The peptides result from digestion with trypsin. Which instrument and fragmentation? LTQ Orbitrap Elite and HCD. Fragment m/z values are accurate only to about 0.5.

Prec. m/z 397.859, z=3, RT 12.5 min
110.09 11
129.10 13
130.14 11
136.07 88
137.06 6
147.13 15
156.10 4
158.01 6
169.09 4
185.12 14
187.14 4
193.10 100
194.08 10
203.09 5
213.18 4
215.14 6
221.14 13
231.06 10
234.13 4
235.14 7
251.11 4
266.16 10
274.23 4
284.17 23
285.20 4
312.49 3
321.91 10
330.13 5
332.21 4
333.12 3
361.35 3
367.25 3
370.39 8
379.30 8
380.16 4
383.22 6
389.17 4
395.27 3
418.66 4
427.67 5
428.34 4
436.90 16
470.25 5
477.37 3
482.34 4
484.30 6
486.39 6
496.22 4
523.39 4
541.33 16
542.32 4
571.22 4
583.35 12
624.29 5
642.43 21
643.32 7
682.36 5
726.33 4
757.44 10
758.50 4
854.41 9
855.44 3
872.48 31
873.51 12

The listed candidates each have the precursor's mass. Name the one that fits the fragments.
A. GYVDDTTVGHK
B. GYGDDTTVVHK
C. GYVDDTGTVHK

C; GYVDDTGTVHK.

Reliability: 99%
Fragment matches:
ion	m/z
y1	147.13
y2	284.17
y3	383.22
y4	484.30
y5	541.33
y6	642.43
y6^2	321.91
y7	757.44
y7^2	379.30
y8	872.48
y8^2	436.90
y9^2	486.39
b2	221.14
y1-H2O	129.10
y2-H2O	266.16
y8-H2O	854.41
b2-H2O	203.09
a2	193.10
H immonium	110.09
Y immonium	136.07
y5+i	542.32
y6+i	643.32
y7+i	758.50
y8+i	873.51